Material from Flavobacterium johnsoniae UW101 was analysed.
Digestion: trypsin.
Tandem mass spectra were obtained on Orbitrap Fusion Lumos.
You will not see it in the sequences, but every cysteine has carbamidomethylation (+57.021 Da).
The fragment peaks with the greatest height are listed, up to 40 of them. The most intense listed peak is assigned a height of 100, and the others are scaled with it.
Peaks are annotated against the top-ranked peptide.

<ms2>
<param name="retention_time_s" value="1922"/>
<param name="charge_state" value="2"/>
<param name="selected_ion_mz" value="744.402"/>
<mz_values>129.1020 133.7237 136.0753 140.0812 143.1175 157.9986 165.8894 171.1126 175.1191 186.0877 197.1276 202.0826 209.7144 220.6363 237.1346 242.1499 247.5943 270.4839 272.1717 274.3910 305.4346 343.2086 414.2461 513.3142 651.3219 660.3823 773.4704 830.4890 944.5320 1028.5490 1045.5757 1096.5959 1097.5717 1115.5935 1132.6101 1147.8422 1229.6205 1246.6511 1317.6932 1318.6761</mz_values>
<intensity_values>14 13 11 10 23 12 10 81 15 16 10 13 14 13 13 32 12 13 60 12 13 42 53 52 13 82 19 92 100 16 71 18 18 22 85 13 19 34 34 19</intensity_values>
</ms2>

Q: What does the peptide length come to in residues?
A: Peptide length = 15 residues.

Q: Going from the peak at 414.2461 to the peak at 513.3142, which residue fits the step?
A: The difference is 99.0681, which corresponds to valine (V), residue mass 99.0684.

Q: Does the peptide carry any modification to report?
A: None to report.

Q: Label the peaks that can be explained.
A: 175.12 -> y1 +R, 272.17 -> y2 +P, 343.21 -> y3 +A, 414.25 -> y4 +A, 513.31 -> y5 +V, 660.38 -> y6 +F, 773.47 -> y7 +L, 830.49 -> y8 +G, 944.53 -> y9 +N, 1045.58 -> y10 +T, 1132.61 -> y11 +S, 1246.65 -> y12 +N, 1317.69 -> y13 +A, 171.11 -> b2 +VA, 242.15 -> b3 +A, 1028.55 -> y10-17, 1115.59 -> y11-17, 1229.62 -> y12-17, 143.12 -> a2, 186.09 -> int AN, 202.08 -> int NS

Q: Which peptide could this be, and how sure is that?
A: VAANSTNGLFVAAPR
How sure: 99%